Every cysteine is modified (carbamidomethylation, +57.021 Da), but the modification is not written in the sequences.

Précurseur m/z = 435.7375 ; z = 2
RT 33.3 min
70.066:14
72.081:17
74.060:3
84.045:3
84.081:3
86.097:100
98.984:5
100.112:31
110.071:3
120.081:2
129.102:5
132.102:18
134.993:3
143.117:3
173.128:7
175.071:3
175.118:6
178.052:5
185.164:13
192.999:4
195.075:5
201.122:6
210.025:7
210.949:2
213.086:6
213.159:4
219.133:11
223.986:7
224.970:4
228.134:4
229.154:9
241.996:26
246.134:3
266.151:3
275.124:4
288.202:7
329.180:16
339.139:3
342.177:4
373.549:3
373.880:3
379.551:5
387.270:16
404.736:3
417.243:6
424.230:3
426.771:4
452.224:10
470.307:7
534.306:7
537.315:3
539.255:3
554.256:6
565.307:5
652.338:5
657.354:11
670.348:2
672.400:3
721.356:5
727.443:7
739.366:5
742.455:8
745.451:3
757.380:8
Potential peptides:
#1 LSNHISSL | 98%
Mods: none | Elemental formula: C37H63N11O13 | Cleavages seen: 6 of 7 | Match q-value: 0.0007 | Neutral mass: 869.460 Da | Specificity: one end was not made by the enzyme
Fragment assignments: 86.097 immonium L/I, 110.071 immonium H, 132.102 y1, 173.128 a2, 201.122 b2, 219.133 y2, 339.139 internal SNH, 424.230 a4, 452.224 b4, 537.315 a5, 565.307 b5, 652.338 b6, 670.348 y6, 721.356 b7-H2O, 739.366 b7, 757.380 y7

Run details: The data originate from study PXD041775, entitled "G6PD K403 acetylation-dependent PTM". In terms of species, the sample is from Homo sapiens. Recorded for this sample: strain: HEK293T; material: immunoprecipitated Flag-tagged G6PD (gel band); extract: anti-Flag immunoprecipitation, in-gel tryptic digest. Cleaved with trypsin. These are HCD spectra acquired on Q Exactive.